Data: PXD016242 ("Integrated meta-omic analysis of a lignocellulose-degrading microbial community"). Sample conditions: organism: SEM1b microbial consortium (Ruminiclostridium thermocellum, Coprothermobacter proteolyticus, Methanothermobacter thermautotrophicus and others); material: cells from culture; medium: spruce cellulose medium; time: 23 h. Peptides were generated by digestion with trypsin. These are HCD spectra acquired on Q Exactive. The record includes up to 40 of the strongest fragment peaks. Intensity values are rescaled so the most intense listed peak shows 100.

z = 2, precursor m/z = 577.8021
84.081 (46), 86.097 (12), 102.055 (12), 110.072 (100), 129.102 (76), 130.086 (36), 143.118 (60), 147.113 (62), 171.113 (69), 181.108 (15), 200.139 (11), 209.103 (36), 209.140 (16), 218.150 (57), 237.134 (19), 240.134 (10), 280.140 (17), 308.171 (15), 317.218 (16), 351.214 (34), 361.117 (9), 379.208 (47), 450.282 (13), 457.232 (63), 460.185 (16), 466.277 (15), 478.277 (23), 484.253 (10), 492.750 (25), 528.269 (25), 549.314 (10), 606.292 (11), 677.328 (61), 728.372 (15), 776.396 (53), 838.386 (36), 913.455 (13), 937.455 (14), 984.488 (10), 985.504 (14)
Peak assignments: y1 +K 147.11, y2 +A 218.15, y3 +V 317.22, y5 +C(+57.02)E 606.29, y6 +A 677.33, y7 +V 776.40, y8 +H 913.46, y8^2+ 457.23, y9 +A 984.49, y9^2+ 492.75, y10^2+ +A 528.27, b2 +VA 171.11, b4 +AH 379.21, b5 +V 478.28, b6 +A 549.31, b8 +C(+57.02)E 838.39, b9 +V 937.46, y1-18 129.10, y1-17 130.09, y2-18 200.14, a2 143.12, a4 351.21, a5 450.28, int(AH-28) 181.11, int(AH) 209.10, int(HV-28) 209.14, int(HV) 237.13, int(AAH) 280.14, int(AHV) 308.17, int(AC(+57.02)E) 361.12, int(VAC(+57.02)E) 460.19, immonium K-17 84.08, immonium E 102.06, immonium H 110.07
Suggested sequence: VAAHVAC(+57.02)EVAK
Posterior probability: 99%
Modifications: carbamidomethylation on C7
Molecular formula: C49H83N15O15S
Precursor error: -1.5 ppm
Intensity explained: 94%
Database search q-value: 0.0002
Protein match: NADP-dependent malic enzyme (Conversion of malate into pyruvate) (ytsJ, F4LVC1)
Taxon: Tepidanaerobacter acetatoxydans